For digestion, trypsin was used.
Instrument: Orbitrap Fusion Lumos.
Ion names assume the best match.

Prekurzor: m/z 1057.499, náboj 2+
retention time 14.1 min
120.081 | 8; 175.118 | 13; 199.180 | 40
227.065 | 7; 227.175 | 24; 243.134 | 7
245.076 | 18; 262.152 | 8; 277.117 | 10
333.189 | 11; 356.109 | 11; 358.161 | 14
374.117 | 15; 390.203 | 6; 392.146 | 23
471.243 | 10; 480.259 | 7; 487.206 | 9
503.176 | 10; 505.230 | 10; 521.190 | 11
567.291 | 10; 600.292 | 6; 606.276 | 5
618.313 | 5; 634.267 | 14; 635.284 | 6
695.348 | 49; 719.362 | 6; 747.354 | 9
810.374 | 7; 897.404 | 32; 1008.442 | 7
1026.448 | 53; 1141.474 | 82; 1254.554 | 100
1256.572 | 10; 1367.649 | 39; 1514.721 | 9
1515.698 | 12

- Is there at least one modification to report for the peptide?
  Modifications to report: none.

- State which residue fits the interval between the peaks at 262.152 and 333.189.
  The gap equals 71.037 and corresponds to alanine (A), which has a residue mass of 71.037.

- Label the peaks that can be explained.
  175.118	y1 +R
262.152	y2 +S
333.189	y3 +A
480.259	y4 +F
567.291	y5 +S
695.348	y6 +Q
810.374	y7 +D
897.404	y8 +S
1026.448	y9 +E
1141.474	y10 +D
1254.554	y11 +I
1367.649	y12 +I
1514.721	y13 +F
227.175	b2 +LI
471.243	b4 +ED
600.292	b5 +E
747.354	b6 +F
1008.442	y9-H2O
199.180	a2
719.362	a6
227.065	int ED-H2O
243.134	int IE
245.076	int ED
277.117	int EF
356.109	int EDE-H2O
358.161	int IED
374.117	int EDE
390.203	int EFI
392.146	int DEF
487.206	int IEDE
505.230	int DEFI
521.190	int EDEF
120.081	immonium F

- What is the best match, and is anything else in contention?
  #1 LIEDEFIIDESDQSFASR | near certain, 99%

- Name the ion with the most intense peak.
  Ion: y11. m/z: 1254.554. Corresponds to the last 11 residues (IDESDQSFASR), charge 1+.

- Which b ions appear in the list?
  b2, b4, b5 and b6.